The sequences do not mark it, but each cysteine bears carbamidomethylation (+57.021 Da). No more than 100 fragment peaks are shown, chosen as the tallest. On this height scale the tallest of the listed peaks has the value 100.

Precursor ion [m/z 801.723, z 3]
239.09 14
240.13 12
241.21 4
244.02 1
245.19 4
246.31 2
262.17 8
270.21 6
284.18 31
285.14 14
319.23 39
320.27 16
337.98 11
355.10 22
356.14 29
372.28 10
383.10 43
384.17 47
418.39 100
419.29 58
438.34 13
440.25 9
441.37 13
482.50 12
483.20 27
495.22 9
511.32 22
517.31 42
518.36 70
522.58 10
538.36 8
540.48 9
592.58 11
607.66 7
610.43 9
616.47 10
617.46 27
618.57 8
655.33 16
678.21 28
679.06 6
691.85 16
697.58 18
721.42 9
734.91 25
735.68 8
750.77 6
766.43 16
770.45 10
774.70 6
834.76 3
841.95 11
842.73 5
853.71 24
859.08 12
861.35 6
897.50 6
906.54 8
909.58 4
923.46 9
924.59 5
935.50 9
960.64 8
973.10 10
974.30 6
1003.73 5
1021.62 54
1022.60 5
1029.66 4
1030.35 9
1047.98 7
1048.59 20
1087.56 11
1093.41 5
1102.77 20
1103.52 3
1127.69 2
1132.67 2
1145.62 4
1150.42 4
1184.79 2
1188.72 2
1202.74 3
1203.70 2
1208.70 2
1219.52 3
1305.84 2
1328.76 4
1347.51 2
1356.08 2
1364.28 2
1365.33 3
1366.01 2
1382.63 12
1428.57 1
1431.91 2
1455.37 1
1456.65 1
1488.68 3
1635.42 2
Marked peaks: [(610.43, "y6+"), (697.58, "y7+ +S"), (853.71, "y9+ +GV"), (1021.62, "y11+ +PA"), (511.32, "y11++"), (1184.79, "y12+ +Y"), (734.91, "y15++ +LGN"), (841.95, "y17++ +TL"), (1145.62, "y22++"), (721.42, "b6+"), (935.50, "b8+ +TL"), (1048.59, "b9+ +L"), (1382.63, "b12+ +GNY"), (691.85, "b12++"), (1003.73, "y11-H2O+"), (1087.56, "b10-H2O+"), (1202.74, "b11-NH3+"), (592.58, "b5+ or y6-H2O+"), (906.54, "y18++ or y10-H2O+"), (1022.60, "y11+ iso1"), (1203.70, "b11-NH3+ iso1")]
Putative peptide: LEDAYETLLGNYPAGVSSTSTSK
Reliability: secure, 99%
Modified residues: none
Molecular formula: C104H163N25O40
Matched intensity: 22%
From protein: Type II restriction enzyme BsuMI component YdiR (ydiR, O35025)
Protein positions: 7-29
Taxon: Bacillus subtilis
Measured neutral mass: 2402.147 Da
Residues whose order the peaks leave open: E2-E6, T7-L8, G10-N11, P13-A14, G15-V16, S18-K23

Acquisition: The sample under study is from Bacillus subtilis subsp. subtilis str. 168. Sample details: strain: 168; material: cells; medium: LB; extract: anti-FLAG affinity pull-down, in-gel tryptic digest. Protease used: trypsin. Mass spectrometer: Q Exactive Plus. Fragment masses are of low resolution, good to about 0.5 m/z.